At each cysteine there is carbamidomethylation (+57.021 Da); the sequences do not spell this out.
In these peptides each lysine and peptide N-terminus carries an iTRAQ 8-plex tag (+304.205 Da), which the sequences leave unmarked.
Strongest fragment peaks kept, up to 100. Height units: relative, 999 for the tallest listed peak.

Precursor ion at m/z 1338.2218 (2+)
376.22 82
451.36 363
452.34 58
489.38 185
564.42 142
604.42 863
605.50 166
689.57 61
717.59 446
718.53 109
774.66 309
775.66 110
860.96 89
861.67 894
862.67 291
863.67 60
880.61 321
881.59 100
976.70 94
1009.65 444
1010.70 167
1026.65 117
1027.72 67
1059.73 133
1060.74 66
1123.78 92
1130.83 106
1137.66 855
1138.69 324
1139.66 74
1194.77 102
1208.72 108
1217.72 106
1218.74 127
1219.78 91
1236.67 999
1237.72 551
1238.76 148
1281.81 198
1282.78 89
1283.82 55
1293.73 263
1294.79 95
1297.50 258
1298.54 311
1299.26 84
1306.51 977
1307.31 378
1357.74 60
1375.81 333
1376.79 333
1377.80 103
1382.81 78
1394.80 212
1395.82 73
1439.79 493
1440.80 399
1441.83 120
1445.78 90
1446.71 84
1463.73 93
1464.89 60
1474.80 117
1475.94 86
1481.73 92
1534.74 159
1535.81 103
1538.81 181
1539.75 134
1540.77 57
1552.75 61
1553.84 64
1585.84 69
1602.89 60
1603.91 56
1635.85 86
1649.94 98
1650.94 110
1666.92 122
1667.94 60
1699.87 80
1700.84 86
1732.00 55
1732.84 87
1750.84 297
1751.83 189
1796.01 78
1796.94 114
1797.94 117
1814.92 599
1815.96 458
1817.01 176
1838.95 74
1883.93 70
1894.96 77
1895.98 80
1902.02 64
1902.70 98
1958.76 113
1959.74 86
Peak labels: 451.36 is y1, 564.42 is y2, 774.66 is y4, 861.67 is y5, 976.70 is y6, 1123.78 is y7, 1194.77 is y8, 1281.81 is y9, 1382.81 is y10, 1439.79 is y11, 1538.81 is y12, 1666.92 is y13, 1796.01 is y14, 376.22 is b1, 489.38 is b2, 604.42 is b3, 717.59 is b4, 880.61 is b5, 1009.65 is b6, 1137.66 is b7, 1236.67 is b8, 1293.73 is b9, 1394.80 is b10, 1481.73 is b11, 1552.75 is b12, 1699.87 is b13, 1814.92 is b14, 1902.02 is b15, 1649.94 is y13-NH3, 1218.74 is b8-H2O, 1463.73 is b11-H2O, 1796.94 is b14-H2O, 1883.93 is b15-H2O, 689.57 is a4, 1208.72 is a8, 452.34 is y1+i, 605.50 is b3+i, 718.53 is b4+i, 775.66 is y4+i, 862.67 is y5+i, 881.59 is b5+i, 1010.70 is b6+i, 1138.69 is b7+i, 1237.72 is b8+i, 1282.78 is y9+i, 1294.79 is b9+i, 1395.82 is b10+i, 1440.80 is y11+i, 1539.75 is y12+i, 1553.84 is b12+i, 1650.94 is y13-NH3+i, 1667.94 is y13+i, 1700.84 is b13+i, 1815.96 is b14+i
Proposed peptide: AIDIYEQVGTSAM[Oxidation]DSPLLK
Assignment confidence: 0.99
Chemical formula: C104[13C]14H195N27[15N]2O38S
Monoisotopic mass: 2674.4349 Da
Share of listed intensity explained: 66%
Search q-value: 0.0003
From protein: Alpha-soluble NSF attachment protein (Napa, P54921)
Protein positions: 181-199

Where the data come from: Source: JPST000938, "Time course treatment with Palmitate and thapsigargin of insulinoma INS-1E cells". This one is from Rattus rattus. Digestion of the proteins employed trypsin. Spectra were recorded on LTQ Orbitrap Velos using CID fragmentation. The fragment scans are low resolution (about ±0.5 m/z).